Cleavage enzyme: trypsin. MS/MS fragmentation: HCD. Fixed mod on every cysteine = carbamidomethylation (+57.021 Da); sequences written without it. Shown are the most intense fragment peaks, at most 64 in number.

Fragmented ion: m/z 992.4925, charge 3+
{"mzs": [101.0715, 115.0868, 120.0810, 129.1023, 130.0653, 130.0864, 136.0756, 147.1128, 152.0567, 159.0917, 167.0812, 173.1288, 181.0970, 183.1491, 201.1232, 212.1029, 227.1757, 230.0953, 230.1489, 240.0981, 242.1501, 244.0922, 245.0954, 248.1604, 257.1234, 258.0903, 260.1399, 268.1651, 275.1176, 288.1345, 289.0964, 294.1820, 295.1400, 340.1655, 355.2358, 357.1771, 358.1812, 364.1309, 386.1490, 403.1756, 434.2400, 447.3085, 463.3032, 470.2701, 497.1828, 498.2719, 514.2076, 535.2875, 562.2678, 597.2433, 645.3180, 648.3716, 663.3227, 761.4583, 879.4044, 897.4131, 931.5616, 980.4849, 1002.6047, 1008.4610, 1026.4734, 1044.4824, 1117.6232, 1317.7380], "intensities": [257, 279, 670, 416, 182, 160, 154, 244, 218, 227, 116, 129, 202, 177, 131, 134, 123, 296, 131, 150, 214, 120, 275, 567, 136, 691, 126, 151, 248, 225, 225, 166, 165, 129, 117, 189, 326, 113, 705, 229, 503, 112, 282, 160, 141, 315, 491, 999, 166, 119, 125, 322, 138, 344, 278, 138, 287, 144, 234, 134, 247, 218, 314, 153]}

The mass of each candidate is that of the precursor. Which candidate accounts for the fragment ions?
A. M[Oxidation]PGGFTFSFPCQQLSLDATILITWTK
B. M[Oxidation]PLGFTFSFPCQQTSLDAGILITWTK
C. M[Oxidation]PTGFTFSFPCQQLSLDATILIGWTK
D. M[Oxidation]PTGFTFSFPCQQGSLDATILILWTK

B

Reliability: 0.99
Peak identities: 101.0715 Imm-Q, 120.0810 Imm-F, 129.1023 y_1-18, 130.0864 y_1-17, 147.1128 y_1, 159.0917 Imm-W, 173.1288 int. SL-28, 181.0970 b_2-64, 201.1232 int. SL, 227.1757 int. IL, 230.0953 int. PC-28, 230.1489 y_2-18, 242.1501 int. AGI, 244.0922 int. DAG, 245.0954 b_2, 248.1604 y_2, 257.1234 int. QQ, 258.0903 int. PC, 260.1399 int. TW-28, 268.1651 int. PLG, 288.1345 int. TW, 289.0964 int. CQ, 294.1820 b_3-64, 340.1655 b_3-18, 355.2358 int. AGIL, 357.1771 int. LDAG, 358.1812 b_3, 386.1490 int. PCQ, 434.2400 y_3, 498.2719 b_5-64, 514.2076 int. PCQQ, 535.2875 y_4, 562.2678 b_5, 648.3716 y_5, 663.3227 b_6, 761.4583 y_6, 879.4044 b_8-18, 897.4131 b_8, 931.5616 y_8, 980.4849 b_9-64, 1002.6047 y_9, 1026.4734 b_9-18, 1044.4824 b_9, 1117.6232 y_10, 1317.7380 y_12